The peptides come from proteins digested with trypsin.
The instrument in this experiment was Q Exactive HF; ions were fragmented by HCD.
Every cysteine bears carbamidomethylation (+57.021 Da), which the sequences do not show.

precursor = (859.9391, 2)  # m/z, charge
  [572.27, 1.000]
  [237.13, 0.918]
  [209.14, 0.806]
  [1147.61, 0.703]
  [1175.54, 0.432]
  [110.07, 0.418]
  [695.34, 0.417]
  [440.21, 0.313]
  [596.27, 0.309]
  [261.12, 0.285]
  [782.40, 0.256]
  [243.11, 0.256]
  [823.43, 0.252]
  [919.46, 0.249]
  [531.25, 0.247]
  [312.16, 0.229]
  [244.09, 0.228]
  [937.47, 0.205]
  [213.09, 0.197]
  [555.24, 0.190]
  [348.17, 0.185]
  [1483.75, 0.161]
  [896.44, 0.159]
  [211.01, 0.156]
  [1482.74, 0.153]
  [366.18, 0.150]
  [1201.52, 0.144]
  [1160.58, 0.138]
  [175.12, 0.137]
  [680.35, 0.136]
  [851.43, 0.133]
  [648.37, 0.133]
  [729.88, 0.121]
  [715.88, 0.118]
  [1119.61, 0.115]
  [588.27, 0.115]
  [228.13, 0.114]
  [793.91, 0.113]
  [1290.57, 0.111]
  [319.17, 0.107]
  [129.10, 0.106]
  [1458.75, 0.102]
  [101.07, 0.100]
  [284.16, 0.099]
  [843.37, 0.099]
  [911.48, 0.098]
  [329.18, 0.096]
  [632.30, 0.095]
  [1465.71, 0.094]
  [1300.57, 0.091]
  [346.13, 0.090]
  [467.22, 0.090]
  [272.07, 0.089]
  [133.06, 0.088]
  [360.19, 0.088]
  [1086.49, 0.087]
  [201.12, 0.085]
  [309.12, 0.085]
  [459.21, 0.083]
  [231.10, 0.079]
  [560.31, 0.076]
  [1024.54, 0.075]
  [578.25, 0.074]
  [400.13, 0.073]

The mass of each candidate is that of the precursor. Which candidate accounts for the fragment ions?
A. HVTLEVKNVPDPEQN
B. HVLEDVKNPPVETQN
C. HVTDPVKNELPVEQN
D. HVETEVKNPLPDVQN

Option D.

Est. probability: 0.99
Peak labels:
y1	133.06
y2	261.12
y3	360.19
y5	572.27
y7	782.40
y8	896.44
y9	1024.54
y13	1482.74
b2	237.13
b3	366.18
b4	467.22
b5	596.27
b6	695.34
b7	823.43
b8	937.47
b10	1147.61
b12^2	680.35
b13	1458.75
b13^2	729.88
b14^2	793.91
y2-18	243.11
y2-17	244.09
y5-17	555.24
y13-17	1465.71
b3-18	348.17
b5-18	578.25
b8-18	919.46
a2	209.14
a10	1119.61
parent-17^2	851.43
internal-PD	213.09
internal-VQ	228.13
internal-ET	231.10
internal-PDV	312.16
internal-PDVQ	440.21
internal-VETE	459.21
immonium Q	101.07
immonium H	110.07
y13 13C	1483.75